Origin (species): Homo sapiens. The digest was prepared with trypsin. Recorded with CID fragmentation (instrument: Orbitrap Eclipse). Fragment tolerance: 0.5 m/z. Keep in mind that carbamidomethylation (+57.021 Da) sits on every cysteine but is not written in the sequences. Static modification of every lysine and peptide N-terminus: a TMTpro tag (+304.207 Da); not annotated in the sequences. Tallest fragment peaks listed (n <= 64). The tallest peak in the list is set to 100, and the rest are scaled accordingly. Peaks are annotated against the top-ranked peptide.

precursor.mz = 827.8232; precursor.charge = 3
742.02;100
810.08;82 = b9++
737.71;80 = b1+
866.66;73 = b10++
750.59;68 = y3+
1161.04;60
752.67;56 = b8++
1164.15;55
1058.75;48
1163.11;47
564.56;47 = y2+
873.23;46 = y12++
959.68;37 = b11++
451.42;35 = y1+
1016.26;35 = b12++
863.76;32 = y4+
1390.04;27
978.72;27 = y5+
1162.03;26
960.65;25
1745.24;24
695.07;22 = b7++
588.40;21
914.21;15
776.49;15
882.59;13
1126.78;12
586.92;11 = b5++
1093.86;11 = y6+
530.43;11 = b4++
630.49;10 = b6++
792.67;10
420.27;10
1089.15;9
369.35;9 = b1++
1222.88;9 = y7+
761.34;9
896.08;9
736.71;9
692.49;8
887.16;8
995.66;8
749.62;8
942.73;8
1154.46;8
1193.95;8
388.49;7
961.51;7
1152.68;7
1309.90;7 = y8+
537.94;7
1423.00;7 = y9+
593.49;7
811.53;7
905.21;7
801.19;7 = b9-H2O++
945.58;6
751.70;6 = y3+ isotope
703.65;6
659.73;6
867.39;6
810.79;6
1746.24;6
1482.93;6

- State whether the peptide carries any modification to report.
  None.

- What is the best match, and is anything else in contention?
  KPPQLSEDDIWLK 99%

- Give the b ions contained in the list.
  b1, b4, b5, b6, b7, b8, b9, b10, b11 and b12.

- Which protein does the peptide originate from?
  PALM2-AKAP2 fusion protein (PALM2AKAP2, Q9Y2D5), residues 195 to 207.